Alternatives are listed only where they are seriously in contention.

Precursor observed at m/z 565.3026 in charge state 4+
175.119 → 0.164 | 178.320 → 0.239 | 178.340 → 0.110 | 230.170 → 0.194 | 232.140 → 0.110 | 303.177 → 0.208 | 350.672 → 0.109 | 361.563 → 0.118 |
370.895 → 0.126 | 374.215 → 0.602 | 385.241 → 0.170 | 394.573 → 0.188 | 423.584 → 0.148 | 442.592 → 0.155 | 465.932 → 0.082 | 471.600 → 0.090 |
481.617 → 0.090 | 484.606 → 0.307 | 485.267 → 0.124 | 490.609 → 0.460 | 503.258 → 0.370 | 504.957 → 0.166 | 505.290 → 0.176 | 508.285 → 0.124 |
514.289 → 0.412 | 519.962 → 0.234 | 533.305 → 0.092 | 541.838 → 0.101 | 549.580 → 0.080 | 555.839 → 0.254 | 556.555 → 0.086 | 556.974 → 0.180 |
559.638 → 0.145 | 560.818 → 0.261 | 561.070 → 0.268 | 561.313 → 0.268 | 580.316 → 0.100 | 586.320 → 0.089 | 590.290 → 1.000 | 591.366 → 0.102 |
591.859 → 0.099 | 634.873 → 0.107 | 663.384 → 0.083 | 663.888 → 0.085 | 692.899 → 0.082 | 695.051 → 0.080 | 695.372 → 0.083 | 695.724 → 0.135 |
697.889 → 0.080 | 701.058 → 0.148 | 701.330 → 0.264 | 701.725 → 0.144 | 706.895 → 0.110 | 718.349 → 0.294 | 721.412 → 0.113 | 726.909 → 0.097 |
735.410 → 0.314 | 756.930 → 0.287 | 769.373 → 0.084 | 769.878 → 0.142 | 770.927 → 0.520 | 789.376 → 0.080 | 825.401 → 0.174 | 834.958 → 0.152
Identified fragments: 175.119 is y_1 +R; 232.140 is y_2 +G; 303.177 is y_3 +A; 374.215 is y_4 +A; 503.258 is y_5 +E; 590.290 is y_6 +S; 718.349 is y_7 +Q; 555.839 is b_5++; 370.895 is b_5+++; 394.573 is b_6+++ +A; 634.873 is b_7++ +S; 423.584 is b_7+++; 663.384 is b_8++ +G; 442.592 is b_8+++; 706.895 is b_9++ +S; 471.600 is b_9+++; 735.410 is b_10++ +G; 490.609 is b_10+++; 770.927 is b_11++ +A; 514.289 is b_11+++; 834.958 is b_12++ +Q; 556.974 is b_12+++; 695.372 is b_17+++; 701.330 is y_7-NH3; 350.672 is y_7-H2O++; 697.889 is b_9-H2O++; 230.170 is whole tag; 663.888 is b_8++ iso1
ID: K[TMT6plex]EK[TMT6plex]EHASGSGAQSEAAGR [high] / [TMT6plex]-KEK[TMT6plex]EHASGSGAQSEAAGR [very low]
The fragments leave the site open.
Mods: a TMT 6/10/11-plex tag on K1 and a TMT 6/10/11-plex tag on K3; Error: -0.2 ppm; Share of listed intensity explained: 57%; Bonds covered: 13 of 17; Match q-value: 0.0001; Source protein: Nuclear mitotic apparatus protein 1 (NUMA1, Q14980); Observed mass: 2257.181 Da

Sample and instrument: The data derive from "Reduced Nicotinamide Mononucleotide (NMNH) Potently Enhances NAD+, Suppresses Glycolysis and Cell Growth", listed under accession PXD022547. The sample was prepared from Homo sapiens. Experimental condition: material: cultured cells. Digestion enzyme: trypsin. Instrument used: Orbitrap Fusion Lumos. Fragmentation used: HCD.